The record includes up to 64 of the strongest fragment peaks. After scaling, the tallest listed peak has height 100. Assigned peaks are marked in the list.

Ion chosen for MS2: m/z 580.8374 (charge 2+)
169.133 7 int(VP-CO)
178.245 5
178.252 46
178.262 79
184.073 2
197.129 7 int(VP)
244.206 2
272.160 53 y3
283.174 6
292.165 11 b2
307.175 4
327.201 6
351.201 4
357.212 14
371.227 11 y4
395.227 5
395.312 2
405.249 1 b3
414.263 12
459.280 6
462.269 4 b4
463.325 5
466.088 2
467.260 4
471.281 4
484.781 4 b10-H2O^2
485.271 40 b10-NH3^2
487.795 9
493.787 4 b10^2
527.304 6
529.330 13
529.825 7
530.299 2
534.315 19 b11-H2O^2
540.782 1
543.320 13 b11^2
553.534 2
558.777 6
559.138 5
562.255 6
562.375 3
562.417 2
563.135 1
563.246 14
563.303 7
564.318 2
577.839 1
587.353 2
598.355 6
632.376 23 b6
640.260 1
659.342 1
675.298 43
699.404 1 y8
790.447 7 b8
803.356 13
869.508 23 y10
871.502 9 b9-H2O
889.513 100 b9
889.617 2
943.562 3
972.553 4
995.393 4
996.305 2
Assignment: YKIGGIGTVPVG (very strong)
Elemental formula: C54H89N13O15
Calculated mass: 1159.6601 Da
Precursor error: +0.1 ppm
Matched intensity: 47%
Bond coverage: 8 of 11
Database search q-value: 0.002

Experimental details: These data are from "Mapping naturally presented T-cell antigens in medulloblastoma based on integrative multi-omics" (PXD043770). The sample derives from Homo sapiens. The sample: material: brain tumor tissue; clinical group: medulloblastoma; extract: HLA class I immunoprecipitation (W6/32). No protease digestion was performed before the peptides were measured. Setup: Orbitrap Fusion Lumos, CID.